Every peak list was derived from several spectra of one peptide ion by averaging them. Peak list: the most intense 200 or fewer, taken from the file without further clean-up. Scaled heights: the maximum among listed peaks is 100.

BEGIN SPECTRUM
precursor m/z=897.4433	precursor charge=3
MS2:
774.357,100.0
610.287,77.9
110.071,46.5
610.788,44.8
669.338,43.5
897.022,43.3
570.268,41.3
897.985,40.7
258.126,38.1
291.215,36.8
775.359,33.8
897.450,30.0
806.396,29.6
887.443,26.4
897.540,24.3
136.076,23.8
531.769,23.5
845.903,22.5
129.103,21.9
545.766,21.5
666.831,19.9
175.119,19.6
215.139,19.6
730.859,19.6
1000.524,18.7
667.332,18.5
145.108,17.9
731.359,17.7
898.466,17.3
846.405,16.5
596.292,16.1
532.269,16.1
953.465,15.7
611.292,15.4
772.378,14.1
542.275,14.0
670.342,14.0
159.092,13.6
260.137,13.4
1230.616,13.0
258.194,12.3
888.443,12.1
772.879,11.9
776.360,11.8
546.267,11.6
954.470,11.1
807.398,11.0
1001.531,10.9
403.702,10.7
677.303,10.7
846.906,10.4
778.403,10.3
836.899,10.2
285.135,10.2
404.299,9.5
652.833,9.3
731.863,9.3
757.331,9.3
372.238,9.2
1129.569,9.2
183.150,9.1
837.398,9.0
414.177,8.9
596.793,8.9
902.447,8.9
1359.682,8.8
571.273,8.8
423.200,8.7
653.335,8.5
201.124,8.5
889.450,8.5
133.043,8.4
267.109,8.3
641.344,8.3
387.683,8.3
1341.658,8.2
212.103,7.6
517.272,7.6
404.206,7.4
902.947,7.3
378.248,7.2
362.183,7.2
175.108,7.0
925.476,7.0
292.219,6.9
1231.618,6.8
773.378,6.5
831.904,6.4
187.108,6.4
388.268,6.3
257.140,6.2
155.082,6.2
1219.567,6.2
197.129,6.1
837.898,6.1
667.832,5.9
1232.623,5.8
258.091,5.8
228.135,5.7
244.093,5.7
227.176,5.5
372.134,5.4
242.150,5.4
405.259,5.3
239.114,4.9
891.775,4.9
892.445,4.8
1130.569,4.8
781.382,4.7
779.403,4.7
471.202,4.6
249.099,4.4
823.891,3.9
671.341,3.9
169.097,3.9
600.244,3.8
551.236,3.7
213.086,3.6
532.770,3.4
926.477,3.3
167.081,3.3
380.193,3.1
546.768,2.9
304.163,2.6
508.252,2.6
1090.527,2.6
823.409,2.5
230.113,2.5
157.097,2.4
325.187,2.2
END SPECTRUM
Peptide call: (+144.10)-DYFVHFHEIQTELLPC(+57.02)NVER (confidence 99%)
PTMs: an iTRAQ 4-plex tag on the N-terminus and carbamidomethylation on C16
Calculated monoisotopic mass: 2689.3081 Da
Matched intensity: 71%
Bond coverage: 18 of 19
Annotation: 175.12 y_1, 304.16 y_2, 517.27 y_4, 677.30 y_5, 774.36 y_6, 387.68 y_6^2+, 887.44 y_7, 1000.52 y_8, 1129.57 y_9, 1230.62 y_10, 260.14 b_1, 423.20 b_2, 570.27 b_3, 669.34 b_4, 806.40 b_5, 403.70 b_5^2+, 953.47 b_6, 1090.53 b_7, 545.77 b_7^2+, 1219.57 b_8, 610.29 b_8^2+, 666.83 b_9^2+, 730.86 b_10^2+, 781.38 b_11^2+, 845.90 b_12^2+, 902.45 b_13^2+, 757.33 y_6-17, 1341.66 y_11-17, 772.38 b_11-18^2+, 836.90 b_12-18^2+, 542.28 a_3, 641.34 a_4, 778.40 a_5, 925.48 a_6, 891.78 parent-17^3+, 897.45 parent^3+, 212.10 int(QT-18), 227.18 int(LL), 230.11 int(QT), 239.11 int(HE-28), 242.15 int(IQ), 249.10 int(HE-18), 257.14 int(HF-28), 258.09 int(PC(+57.02)), 267.11 int(HE), 285.14 int(HF), 362.18 int(HEI-18), 372.13 int(PC(+57.02)N), 380.19 int(HEI), 414.18 int(FHE), 471.20 int(PC(+57.02)NV), 508.25 int(HEIQ), 551.24 int(HFHE), 600.24 int(PC(+57.02)NVE), 110.07 imm. H, 133.04 imm. C(cam), 136.08 imm. Y, 145.11 intact tag, 404.21 b_5^2+ isotope, 546.27 b_7^2+ isotope, 546.77 b_7^2+ 2nd isotope, 571.27 b_3 isotope, 610.79 b_8^2+ isotope, 611.29 b_8^2+ 2nd isotope, 667.33 b_9^2+ isotope, 667.83 b_9^2+ 2nd isotope, 670.34 b_4 isotope, 671.34 b_4 2nd isotope, 731.36 b_10^2+ isotope, 731.86 b_10^2+ 2nd isotope, 772.88 b_11-18^2+ isotope, 773.38 b_11-18^2+ 2nd isotope, 775.36 y_6 isotope, 776.36 y_6 2nd isotope, 779.40 a_5 isotope, 807.40 b_5 isotope, 837.40 b_12-18^2+ isotope, 837.90 b_12-18^2+ 2nd isotope, 846.41 b_12^2+ isotope, 846.91 b_12^2+ 2nd isotope, 888.44 y_7 isotope, 889.45 y_7 2nd isotope, 902.95 b_13^2+ isotope, 926.48 a_6 isotope, 954.47 b_6 isotope, 1001.53 y_8 isotope, 1130.57 y_9 isotope, 1231.62 y_10 isotope, 1232.62 y_10 2nd isotope

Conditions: Sample: Plasmodium falciparum. MS2 fragmentation method: HCD.